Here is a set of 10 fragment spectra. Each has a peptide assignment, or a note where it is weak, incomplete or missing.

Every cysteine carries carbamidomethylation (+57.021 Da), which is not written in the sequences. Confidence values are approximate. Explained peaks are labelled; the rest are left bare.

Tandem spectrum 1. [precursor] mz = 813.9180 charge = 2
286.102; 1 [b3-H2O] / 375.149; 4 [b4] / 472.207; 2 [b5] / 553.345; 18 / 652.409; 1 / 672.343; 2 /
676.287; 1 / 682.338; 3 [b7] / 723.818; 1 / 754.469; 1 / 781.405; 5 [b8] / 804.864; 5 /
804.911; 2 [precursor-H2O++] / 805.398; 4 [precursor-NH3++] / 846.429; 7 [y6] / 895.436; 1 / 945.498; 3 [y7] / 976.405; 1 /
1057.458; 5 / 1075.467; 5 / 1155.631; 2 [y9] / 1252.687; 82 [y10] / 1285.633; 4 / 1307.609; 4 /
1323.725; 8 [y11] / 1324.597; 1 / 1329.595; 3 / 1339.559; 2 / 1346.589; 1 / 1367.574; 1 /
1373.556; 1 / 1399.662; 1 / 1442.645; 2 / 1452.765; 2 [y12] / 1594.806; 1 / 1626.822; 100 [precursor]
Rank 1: SSEAPPLVNEDVK(+86.04)R
Confidence in the match: probable
Mods: hydroxyisobutyrylation on K13
Molecular formula: C69H115N19O26
Protein: Dolichyl-diphosphooligosaccharide--protein glycosyltransferase subunit 1 (Rpn1, Q91YQ5)
Taxon: Mus musculus

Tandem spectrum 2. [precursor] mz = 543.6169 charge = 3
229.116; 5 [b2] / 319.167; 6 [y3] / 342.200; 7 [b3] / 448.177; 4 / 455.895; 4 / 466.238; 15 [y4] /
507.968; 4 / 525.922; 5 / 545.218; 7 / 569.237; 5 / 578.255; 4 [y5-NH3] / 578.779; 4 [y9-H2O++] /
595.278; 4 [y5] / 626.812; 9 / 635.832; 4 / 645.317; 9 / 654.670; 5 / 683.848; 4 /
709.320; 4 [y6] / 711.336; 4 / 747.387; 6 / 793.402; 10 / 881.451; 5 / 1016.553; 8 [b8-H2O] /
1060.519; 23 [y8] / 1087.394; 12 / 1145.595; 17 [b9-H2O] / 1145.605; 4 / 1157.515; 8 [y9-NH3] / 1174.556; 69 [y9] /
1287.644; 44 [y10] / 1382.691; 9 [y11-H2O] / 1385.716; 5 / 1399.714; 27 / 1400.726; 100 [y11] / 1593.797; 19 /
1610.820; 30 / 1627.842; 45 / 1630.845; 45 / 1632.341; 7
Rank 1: EVLLNHK(+86.04)NEFSGR
Confidence in the match: probable
Mods: hydroxyisobutyrylation on K7
Molecular formula: C71H113N21O23
Protein: Cytochrome P450 2E1 (Cyp2e1, Q05421)
Taxon: Mus musculus

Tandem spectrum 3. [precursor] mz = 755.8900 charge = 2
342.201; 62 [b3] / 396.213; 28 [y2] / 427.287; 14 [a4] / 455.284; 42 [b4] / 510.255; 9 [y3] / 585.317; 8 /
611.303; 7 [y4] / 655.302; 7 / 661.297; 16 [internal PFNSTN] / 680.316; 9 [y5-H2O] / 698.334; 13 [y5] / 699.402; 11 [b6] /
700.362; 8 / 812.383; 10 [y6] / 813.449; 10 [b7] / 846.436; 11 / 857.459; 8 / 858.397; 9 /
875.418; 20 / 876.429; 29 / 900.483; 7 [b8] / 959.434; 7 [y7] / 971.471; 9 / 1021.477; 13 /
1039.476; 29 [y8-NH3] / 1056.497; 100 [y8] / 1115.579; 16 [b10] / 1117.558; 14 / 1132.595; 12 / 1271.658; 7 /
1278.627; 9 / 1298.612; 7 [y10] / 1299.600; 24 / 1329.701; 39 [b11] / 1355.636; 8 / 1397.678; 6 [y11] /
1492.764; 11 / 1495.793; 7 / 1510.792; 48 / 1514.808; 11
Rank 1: IVEIPFNSTNK(+86.04)Y
Confidence in the match: probable
Mods: hydroxyisobutyrylation on K11
Molecular formula: C70H107N15O22
Protein: Sodium/potassium-transporting ATPase subunit alpha-1 (Atp1a1, Q8VDN2)
Taxon: Mus musculus

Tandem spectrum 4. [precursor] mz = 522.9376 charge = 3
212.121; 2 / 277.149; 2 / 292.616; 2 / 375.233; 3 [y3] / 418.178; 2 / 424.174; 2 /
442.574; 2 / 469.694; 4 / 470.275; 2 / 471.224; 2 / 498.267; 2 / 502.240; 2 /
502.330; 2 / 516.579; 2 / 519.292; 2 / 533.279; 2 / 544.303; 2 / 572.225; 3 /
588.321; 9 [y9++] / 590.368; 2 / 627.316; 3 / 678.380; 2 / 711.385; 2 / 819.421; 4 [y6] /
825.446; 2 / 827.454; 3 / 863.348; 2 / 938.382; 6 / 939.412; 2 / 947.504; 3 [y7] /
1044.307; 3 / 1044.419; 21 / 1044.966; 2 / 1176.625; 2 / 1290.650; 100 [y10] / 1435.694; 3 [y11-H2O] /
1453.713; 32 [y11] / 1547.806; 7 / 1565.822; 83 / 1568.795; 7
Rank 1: LYDLDKDDK(+86.04)ISR
Confidence in the match: probable
Mods: hydroxyisobutyrylation on K9
Molecular formula: C68H111N17O25
Protein: Calcineurin B homologous protein 1 (Chp1, P61022)
Taxon: Mus musculus

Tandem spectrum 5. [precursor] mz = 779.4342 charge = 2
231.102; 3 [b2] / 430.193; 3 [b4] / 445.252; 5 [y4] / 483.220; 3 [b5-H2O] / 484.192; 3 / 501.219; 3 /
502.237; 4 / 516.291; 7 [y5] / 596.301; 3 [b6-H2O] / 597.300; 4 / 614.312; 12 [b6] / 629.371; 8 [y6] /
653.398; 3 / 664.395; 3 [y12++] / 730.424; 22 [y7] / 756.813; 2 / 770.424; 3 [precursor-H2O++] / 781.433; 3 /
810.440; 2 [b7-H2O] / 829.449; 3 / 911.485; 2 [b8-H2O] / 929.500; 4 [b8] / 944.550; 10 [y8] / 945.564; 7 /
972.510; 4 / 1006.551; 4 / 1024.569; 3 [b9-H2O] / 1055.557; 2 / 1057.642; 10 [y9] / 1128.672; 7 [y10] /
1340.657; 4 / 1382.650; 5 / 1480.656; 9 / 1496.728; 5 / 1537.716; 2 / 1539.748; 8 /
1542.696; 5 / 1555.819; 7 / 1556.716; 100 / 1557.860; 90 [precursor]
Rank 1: ETAQALK(+86.04)TLAQAAR
Confidence in the match: probable
Mods: hydroxyisobutyrylation on K7
Molecular formula: C66H116N20O23
Protein: Talin-2 (Tln2, Q71LX4)
Taxon: Mus musculus

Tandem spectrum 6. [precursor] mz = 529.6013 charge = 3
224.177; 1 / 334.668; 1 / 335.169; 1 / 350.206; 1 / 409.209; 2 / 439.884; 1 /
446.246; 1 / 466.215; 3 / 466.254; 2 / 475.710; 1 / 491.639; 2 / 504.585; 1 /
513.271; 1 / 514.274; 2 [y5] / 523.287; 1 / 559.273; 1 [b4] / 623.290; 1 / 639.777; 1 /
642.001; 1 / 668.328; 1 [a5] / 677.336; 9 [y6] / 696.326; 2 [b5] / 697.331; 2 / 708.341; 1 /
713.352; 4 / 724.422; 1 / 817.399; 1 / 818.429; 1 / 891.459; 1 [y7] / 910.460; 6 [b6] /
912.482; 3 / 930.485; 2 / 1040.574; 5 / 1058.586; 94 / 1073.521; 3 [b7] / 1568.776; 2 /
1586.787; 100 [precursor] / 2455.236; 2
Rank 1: RLCEHK(+86.04)YGNAPR
Confidence in the match: uncertain

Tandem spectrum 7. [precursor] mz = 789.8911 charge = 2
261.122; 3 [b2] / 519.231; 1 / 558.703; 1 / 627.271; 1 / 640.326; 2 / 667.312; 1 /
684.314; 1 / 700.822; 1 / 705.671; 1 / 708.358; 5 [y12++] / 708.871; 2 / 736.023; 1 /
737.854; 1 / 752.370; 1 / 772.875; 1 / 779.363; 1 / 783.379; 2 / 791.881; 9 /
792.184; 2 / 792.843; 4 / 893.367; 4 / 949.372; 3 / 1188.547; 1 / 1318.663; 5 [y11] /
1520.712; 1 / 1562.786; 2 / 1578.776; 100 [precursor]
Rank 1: YPPNSESKVSWAK(+86.04)
Confidence in the match: outside chance
Close rivals: YPPNSESK(+86.04)VSWAK [outside chance]

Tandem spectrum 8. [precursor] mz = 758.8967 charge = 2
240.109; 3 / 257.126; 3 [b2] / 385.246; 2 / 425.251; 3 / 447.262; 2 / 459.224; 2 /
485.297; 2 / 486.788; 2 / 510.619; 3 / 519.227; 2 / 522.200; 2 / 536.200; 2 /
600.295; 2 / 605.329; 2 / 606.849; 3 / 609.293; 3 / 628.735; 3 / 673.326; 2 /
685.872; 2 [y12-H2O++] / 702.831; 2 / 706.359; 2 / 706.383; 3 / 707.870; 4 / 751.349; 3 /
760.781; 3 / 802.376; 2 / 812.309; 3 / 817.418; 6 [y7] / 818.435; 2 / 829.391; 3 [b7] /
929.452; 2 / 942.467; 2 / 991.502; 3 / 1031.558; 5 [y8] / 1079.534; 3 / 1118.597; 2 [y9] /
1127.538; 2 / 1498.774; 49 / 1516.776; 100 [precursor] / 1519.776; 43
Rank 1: QQAASK(+86.04)EELEAVK
Confidence in the match: outside chance
Close rivals: QQAASKEELEAVK(+86.04) [outside chance]

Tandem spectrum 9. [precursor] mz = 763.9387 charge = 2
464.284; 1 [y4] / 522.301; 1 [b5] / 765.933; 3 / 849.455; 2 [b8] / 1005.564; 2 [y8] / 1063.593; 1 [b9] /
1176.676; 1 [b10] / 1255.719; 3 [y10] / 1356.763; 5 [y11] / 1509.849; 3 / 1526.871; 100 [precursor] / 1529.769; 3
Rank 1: AVTHLNNVK(+86.04)LFGK
Confidence in the match: uncertain

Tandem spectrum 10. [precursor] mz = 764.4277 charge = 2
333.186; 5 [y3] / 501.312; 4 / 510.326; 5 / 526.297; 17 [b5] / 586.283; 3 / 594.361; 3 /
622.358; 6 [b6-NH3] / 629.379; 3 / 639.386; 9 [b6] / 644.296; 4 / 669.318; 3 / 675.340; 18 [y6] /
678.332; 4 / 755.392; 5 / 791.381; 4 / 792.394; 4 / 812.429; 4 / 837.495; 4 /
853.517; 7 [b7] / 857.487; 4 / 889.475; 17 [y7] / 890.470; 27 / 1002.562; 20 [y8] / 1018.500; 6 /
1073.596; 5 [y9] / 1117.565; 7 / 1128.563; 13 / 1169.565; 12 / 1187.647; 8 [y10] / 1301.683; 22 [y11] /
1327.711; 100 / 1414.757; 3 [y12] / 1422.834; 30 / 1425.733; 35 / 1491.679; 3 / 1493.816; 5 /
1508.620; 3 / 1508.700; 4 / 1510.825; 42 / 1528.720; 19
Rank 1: LINNAIK(+86.04)NDLASR
Confidence in the match: probable
Mods: hydroxyisobutyrylation on K7
Molecular formula: C65H114N20O22

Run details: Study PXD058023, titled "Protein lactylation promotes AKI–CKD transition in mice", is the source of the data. The sample originates from Mus musculus. Proteins were proteolysed with trypsin. Analysis was carried out on timsTOF Pro. Charge deconvolution was applied to those fragments whose charge was readable.